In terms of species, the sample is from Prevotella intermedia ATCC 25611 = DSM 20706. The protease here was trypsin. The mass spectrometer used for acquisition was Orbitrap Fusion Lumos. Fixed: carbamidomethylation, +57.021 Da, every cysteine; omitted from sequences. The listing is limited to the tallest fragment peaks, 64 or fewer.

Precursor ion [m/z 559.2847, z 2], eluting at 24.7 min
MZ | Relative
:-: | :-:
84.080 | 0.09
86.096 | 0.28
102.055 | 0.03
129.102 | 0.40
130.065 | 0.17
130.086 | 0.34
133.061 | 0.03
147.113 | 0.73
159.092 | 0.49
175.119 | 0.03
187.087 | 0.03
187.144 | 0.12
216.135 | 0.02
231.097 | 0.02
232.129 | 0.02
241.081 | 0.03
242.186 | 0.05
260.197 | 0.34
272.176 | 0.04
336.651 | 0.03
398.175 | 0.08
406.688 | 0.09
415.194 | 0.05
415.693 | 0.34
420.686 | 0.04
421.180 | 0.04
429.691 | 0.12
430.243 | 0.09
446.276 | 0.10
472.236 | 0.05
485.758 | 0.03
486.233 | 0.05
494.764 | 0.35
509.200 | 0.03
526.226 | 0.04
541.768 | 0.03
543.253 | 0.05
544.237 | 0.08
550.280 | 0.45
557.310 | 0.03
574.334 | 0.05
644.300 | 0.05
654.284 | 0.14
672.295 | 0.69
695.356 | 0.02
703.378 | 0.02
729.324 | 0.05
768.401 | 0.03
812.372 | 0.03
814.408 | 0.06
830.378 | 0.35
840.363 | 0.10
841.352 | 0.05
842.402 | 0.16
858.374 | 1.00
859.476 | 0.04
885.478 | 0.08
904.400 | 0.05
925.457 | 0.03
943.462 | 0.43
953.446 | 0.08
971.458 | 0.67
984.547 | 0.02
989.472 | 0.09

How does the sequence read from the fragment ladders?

Neutral precursor mass: 1116.555 Da, from m/z 559.2847 at charge 2+.

Here is the y series, read from the C-terminus and starting from water plus a proton (19.018):
y1 147.113: +128.095 = K
y2 260.197: +113.084 = L/I
y3 446.276: +186.079 = W
y4 574.334: +128.058 = Q
y5 703.378: +129.044 = E
y6 859.476: +156.098 = R
Last y -> MH+ (whole peptide): 258.09 = tentatively E + E

b series (read from the N-terminus; start 1.007, a proton):
b? 415.194: +414.187 = a gap, not read here
b? 544.237: +129.043 = E
b? 672.295: +128.058 = Q
b? 858.374: +186.079 = W
b? 971.458: +113.084 = L/I
Step from the final b ion to the whole peptide (MH+ - H2O): 128.09 = K

Reading, N- to C-terminus: [258.09]REQWLK (unresolved stretches are given as masses). Each L may be isoleucine.

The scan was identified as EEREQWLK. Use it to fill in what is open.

258.09 Da is EE, whose residues add up to 258.085.
Total: 1116.556 Da calculated, 1116.555 Da from the precursor.

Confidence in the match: very strong, 99%
Peak annotations:
mz,ion
147.113,y1
260.197,y2
446.276,y3
574.334,y4
703.378,y5
859.476,y6
430.243,y6 2+
494.764,y7 2+
415.194,b3
544.237,b4
672.295,b5
336.651,b5 2+
858.374,b6
429.691,b6 2+
971.458,b7
486.233,b7 2+
129.102,y1-H2O
130.086,y1-NH3
242.186,y2-H2O
557.310,y4-NH3
485.758,y7-H2O 2+
241.081,b2-H2O
526.226,b4-H2O
654.284,b5-H2O
840.363,b6-H2O
841.352,b6-NH3
420.686,b6-H2O 2+
421.180,b6-NH3 2+
953.446,b7-H2O
102.055,a1
231.097,a2
644.300,a5
830.378,a6
943.462,a7
550.280,precursor-H2O 2+
543.253,int EREQ
84.080,Imm-K-NH3
86.096,Imm-L/I
159.092,Imm-W